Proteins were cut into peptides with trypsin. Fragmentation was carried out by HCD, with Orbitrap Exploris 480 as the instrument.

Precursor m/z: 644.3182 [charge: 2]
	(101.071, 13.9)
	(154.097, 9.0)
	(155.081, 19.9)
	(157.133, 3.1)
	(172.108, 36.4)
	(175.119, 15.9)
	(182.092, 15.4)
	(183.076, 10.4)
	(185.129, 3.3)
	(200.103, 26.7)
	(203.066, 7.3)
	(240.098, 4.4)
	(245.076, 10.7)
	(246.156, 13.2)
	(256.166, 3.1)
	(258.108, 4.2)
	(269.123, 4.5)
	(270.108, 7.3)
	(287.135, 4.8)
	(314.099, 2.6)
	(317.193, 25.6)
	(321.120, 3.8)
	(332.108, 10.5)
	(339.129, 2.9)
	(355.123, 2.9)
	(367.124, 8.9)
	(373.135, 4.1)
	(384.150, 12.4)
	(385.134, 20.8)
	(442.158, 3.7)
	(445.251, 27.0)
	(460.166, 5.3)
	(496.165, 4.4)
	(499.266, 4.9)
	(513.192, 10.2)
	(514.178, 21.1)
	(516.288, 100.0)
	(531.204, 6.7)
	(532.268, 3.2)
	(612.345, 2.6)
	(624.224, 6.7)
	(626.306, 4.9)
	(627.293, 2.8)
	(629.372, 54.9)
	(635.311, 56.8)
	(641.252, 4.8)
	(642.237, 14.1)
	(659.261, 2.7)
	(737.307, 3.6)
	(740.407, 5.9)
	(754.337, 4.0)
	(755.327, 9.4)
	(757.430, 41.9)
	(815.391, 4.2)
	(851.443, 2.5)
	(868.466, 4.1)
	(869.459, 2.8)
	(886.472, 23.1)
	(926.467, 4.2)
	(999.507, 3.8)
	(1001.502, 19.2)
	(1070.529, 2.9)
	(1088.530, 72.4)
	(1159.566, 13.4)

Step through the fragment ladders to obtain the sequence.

Precursor at m/z 644.3182 and 2+, hence neutral mass 1286.622 Da.

From the C-terminus, the y series, with water plus one proton (19.018) as its origin:
y1 175.119: +156.101 = R
y2 246.156: +71.037 = A
y3 317.193: +71.037 = A
y4 445.251: +128.058 = Q
y5 516.288: +71.037 = A
y6 629.372: +113.084 = L/I
y7 757.430: +128.058 = Q
y8 886.472: +129.042 = E
y9 1001.502: +115.030 = D
y10 1088.530: +87.028 = S
y11 1159.566: +71.036 = A
Going from the last y ion to the whole peptide (MH+): 128.06 = Q

Stepping through the b ions from the N-terminus, beginning from a proton (1.007):
b2 200.103: +199.096 = a mass that would fit A + Q
b3 287.135: +87.032 = S
b5 531.204: +244.069 = a mass that would fit D + E, or M(+15.99) + P
b6 659.261: +128.057 = Q

Calculated mass 1286.621 Da; matched peptide QASDEQIAQAAR. These steps cannot tell L from I.

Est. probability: 0.99
Peak identities:
ion	m/z
a1+	101.071
int IA-CO	157.133
a2+	172.108
y1+	175.119
b2-H2O+	182.092
b2-NH3+	183.076
int IA	185.129
b2+	200.103
int SD	203.066
int EQ-H2O	240.098
int DE	245.076
y2+	246.156
int EQ	258.108
b3-H2O+	269.123
b3-NH3+	270.108
b3+	287.135
int SDE-H2O	314.099
y3+	317.193
int SDE	332.108
int DEQ-H2O	355.123
int DEQ	373.135
b4-H2O+	384.150
b4-NH3+	385.134
y4+	445.251
int SDEQ	460.166
y5-NH3+	499.266
b5-H2O+	513.192
b5-NH3+	514.178
y5+	516.288
b5+	531.204
y6-NH3+	612.345
y6+	629.372
parent-H2O++	635.311
b6-H2O+	641.252
b6-NH3+	642.237
b6+	659.261
y7-NH3+	740.407
b7-H2O+	754.337
b7-NH3+	755.327
y7+	757.430
y8-H2O+	868.466
y8+	886.472
y9+	1001.502
y10-H2O+	1070.529
y10+	1088.530
y11+	1159.566